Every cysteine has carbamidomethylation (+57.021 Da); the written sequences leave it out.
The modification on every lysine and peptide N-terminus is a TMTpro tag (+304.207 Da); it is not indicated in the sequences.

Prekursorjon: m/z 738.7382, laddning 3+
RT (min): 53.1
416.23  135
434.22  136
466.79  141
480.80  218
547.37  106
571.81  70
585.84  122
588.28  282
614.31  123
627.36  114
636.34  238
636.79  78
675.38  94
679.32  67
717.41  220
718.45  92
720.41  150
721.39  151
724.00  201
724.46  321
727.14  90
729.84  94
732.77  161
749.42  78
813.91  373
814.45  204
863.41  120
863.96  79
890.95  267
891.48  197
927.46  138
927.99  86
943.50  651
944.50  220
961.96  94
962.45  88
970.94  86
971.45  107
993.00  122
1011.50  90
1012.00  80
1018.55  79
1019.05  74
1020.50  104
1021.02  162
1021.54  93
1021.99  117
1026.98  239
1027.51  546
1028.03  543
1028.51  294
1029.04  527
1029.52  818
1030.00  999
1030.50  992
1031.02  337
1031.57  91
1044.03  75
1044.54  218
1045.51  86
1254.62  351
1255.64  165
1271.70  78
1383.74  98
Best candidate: ELQREPLTPEEVQSVR [0.99]
Elemental formula: C89[13C]7H161N25[15N]2O32; Theoretical neutral mass: 2213.1977 Da; Mass error: -2.2 ppm; Intensity explained: 37%; Protein: Anamorsin (CIAPIN1, Q6FI81); Position in protein: 129-144; Organism: Homo sapiens; Measured neutral mass: 2213.193 Da
Fragment ions:
416.23,b4++
434.22,b1
480.80,b5++
547.37,b2
585.84,b7++
588.28,y5
636.34,b8++
675.38,b3
717.41,y6
718.45,y6 M+1
732.77,parent-H2O+++
749.42,b10++
813.91,b11++
863.41,b12++
890.95,y15++
927.46,b13++
943.50,y8
944.50,y8 M+1
970.94,b14++
1011.50,b15-H2O++
1021.02,b15++
1044.54,y9
1045.51,y9 M+1
1254.62,y11
1255.64,y11 M+1
1271.70,b8
1383.74,y12

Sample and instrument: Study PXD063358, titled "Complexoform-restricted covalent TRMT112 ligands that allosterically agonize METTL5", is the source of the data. The sample was obtained from Homo sapiens. Conditions of this sample: strain: Ramos; material: cells; extract: streptavidin enrichment of probe-labelled proteins (protein-directed ABPP); method: TMT multiplex, MS3, Orbitrap; multiplexed conditions: DMSO or competitors FWG-1A, FWG-1B, FWG-2A, FWG-2B (50 µM, 3 h) followed by alkyne probes FWG-3A, FWG-3B, FWG-4A, FWG-4B (10 µM, 1 h); fraction: 04. Proteins were digested with trypsin. MS2 fragmentation method: CID. Expect fragment mass errors of up to 0.5 m/z.